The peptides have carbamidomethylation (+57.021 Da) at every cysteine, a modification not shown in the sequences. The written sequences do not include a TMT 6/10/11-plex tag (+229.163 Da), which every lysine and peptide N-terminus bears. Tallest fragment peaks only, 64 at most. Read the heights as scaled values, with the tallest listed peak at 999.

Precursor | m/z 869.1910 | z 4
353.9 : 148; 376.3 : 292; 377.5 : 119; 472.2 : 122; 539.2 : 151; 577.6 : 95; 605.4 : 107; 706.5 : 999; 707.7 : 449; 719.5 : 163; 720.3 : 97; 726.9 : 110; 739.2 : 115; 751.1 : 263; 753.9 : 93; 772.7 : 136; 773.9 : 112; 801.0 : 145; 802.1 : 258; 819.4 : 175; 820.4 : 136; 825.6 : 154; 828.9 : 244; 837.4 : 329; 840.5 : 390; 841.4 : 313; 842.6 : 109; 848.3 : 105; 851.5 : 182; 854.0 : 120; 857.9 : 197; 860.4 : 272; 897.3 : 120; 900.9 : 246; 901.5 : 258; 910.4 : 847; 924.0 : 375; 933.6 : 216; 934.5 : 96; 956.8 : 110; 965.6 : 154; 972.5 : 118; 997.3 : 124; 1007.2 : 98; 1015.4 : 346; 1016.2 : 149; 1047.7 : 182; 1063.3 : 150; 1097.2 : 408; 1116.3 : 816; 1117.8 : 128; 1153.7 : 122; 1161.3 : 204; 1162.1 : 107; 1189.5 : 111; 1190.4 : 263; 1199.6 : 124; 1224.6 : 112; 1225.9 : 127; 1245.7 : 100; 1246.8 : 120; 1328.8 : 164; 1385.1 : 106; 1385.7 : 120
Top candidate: TTGMVMDSGDGVTHTVPIYEGYNLPHAILR
Probability correct: 99%
Runners-up: nothing close
PTMs: only the fixed ones
Molecular formula: C150[13C]4H242N39[15N]O47S2
Calculated mass: 3472.7322 Da
Precursor mass error: +0.8 ppm
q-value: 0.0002
Protein match: Actin 2 (PAPYR_5869, A0ABQ8UGT6)
Location: 235-264
Precursor neutral mass: 3472.735 Da
What each peak is: 706.5 -> y6, 910.4 -> b16(2+), 707.7 -> y6 isotope, 1097.2 -> y19(2+), 1015.4 -> b18(2+), 837.4 -> y23(3+), 860.4 -> b15(2+), 933.6 -> y8, 1161.3 -> b20(2+), 1047.7 -> y18(2+), 851.5 -> b15-H2O(2+), 819.4 -> y7, 719.5 -> b5, 965.6 -> b7, 353.9 -> y6(2+), 997.3 -> y17(2+), 472.2 -> y4, 1153.7 -> y10, 1224.6 -> b10, 1189.5 -> b21(2+), 1385.1 -> b24(2+), 720.3 -> b5 isotope, 934.5 -> y8 isotope, 577.6 -> y10(2+)

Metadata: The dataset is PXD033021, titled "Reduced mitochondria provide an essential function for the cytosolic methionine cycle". Sample organism: Paratrimastix pyriformis. Differential centrifugation fractions (9 pellets plus cytosol); SP3 trypsin digestion; TMT10plex labelling; pooled and high-pH reversed-phase fractionated into 8 fractions; nanoLC on 50 cm EASY-Spray column, Orbitrap Fusion SPS-MS3. Sample details: material: cells; tmt channels: differential centrifugation subcellular fractions (LOPIT). Protease: trypsin. Which instrument and fragmentation? Orbitrap Fusion and CID. Fragments were measured at unit resolution, so match them within 0.5 m/z.